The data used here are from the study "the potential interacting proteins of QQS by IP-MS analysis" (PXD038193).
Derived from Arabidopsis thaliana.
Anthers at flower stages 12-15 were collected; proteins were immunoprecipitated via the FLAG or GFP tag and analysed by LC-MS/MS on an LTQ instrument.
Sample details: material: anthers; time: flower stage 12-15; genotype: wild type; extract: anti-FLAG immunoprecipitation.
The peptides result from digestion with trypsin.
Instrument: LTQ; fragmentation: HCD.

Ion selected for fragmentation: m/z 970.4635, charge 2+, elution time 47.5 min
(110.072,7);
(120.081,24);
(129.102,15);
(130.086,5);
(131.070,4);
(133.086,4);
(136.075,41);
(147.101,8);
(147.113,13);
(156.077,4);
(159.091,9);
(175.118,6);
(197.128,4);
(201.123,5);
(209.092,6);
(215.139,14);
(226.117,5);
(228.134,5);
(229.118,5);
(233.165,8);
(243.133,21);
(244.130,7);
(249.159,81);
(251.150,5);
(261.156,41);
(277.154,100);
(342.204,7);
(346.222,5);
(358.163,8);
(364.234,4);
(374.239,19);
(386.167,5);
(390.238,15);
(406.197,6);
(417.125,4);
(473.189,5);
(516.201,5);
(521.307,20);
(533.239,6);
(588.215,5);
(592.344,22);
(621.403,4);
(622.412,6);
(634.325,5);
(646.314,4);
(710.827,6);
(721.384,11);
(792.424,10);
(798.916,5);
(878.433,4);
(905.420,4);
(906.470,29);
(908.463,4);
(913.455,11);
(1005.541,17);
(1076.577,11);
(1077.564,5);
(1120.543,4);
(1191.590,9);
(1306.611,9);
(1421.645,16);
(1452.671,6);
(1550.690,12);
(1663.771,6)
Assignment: LYLEDDDAVNAEAFINK (confidence 99%)
Modified residues: none; Precursor neutral mass: 1938.912 Da; Stretches of unproven order: L1-Y2
Peak annotations: 120.081 immonium F, 129.102 y1-H2O, 130.086 y1-NH3, 136.075 immonium Y, 147.113 y1, 215.139 int LE-CO, 228.134 int IN, 243.133 int LE, 244.130 y2-NH3, 249.159 a2, 261.156 y2, 277.154 b2, 358.163 int LED, 374.239 y3, 386.167 int NAEA, 390.238 b3, 406.197 int YLE, 417.125 int DDDA, 473.189 int LEDD, 521.307 y4, 592.344 y5, 721.384 y6, 792.424 y7, 905.420 y16-NH3 2+, 906.470 y8, 1005.541 y9, 1076.577 y10, 1191.590 y11, 1306.611 y12, 1421.645 y13, 1550.690 y14, 1663.771 y15